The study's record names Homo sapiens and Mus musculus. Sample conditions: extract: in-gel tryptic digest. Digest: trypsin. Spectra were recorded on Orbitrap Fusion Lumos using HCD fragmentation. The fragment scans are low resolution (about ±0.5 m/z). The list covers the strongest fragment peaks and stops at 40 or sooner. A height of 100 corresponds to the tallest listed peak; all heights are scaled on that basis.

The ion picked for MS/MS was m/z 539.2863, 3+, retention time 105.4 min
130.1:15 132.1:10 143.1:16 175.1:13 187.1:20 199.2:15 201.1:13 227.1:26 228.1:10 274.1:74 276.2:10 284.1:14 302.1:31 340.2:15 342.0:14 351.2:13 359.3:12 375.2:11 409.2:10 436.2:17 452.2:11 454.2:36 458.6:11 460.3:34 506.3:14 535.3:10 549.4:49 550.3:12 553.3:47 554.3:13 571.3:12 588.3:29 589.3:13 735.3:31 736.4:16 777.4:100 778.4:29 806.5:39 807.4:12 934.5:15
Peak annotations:
ion	m/z
y(1) +R	175.1
y(3) +IA	359.3
y(4) +T	460.3
y(5) +Q	588.3
y(6) +F	735.3
y(7) +A	806.5
y(8) +Q	934.5
b(2) +(+26.02)-EA	227.1
b(3) +I	340.2
b(4) +N	454.2
b(5) +V	553.3
y(5)-NH3	571.3
b(4)-H2O	436.2
b(5)-H2O	535.3
b(5) iso1	554.3
y(5) iso1	589.3
y(6) iso1	736.4
y(7) iso1	807.4
Assignment: (+26.02)-EAINVEQAFQTIAR - 0.85
PTMs: an acetaldehyde adduct on the N-terminus
Precursor mass error: +0.3 ppm
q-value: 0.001
From protein: Ras-related protein Rab-7a (RAB7A, P51149)
Residues: 158-171
Species: Homo sapiens
Observed mass: 1614.837 Da
Order not shown by the fragments: E1-A2, I12-A13